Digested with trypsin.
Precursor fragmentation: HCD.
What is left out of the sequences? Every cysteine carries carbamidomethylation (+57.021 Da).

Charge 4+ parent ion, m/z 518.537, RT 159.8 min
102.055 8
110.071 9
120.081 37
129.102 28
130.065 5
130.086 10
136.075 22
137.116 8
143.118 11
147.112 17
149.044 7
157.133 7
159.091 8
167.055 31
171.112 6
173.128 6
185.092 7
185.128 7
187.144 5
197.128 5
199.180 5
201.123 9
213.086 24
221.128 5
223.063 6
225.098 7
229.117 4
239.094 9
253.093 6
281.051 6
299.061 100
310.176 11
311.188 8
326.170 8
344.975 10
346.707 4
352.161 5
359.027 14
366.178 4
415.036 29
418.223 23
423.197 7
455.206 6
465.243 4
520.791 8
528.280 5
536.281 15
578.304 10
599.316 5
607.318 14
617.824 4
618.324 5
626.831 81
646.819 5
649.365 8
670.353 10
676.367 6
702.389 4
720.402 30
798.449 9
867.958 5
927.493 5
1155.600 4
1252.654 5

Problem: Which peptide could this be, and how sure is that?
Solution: LN(deam)HVAIAVPDLEKAAAFYK (99%)

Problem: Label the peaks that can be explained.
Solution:
y_11^2	626.831
immonium F	120.081
b_7	720.402
y_1-H2O	129.102
internal PD	213.086
y_11^3	418.223
immonium Y	136.075
y_1	147.112
b_5	536.281
internal VA-CO	143.118
y_2	310.176
y_1-NH3	130.086
y_6	670.353
y_10^2	578.304
a_2	201.123
y_7	798.449
immonium H	110.071
b_6	649.365
y_9^2	520.791
internal PDL	326.170
immonium E	102.055
internal N(deam)HVA	423.197
internal AI	185.128
internal PD-CO	185.092
internal AI-CO	157.133
internal N(deam)H-CO	225.098
internal N(deam)H	253.093
y_12^2	676.367
internal VA	171.112
y_5	599.316
y_8	927.493
internal N(deam)HV	352.161
y_11	1252.654
internal VP	197.128
y_4	528.280
y_11-H2O^2+i	618.324
b_4	465.243
y_11-H2O^2	617.824
b_2	229.117
y_10	1155.600
b_3	366.178
b_7-H2O	702.389

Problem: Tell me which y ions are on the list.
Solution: y1, y2, y4, y5, y6, y7, y8, y9, y10, y11 and y12.

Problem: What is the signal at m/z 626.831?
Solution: m/z 626.831: y_11^2, the last 11 residues (PDLEKAAAFYK), charge 2+.

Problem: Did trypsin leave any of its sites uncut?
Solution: The number of missed sites is 1: after K13.

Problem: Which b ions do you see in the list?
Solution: b2, b3, b4, b5, b6 and b7.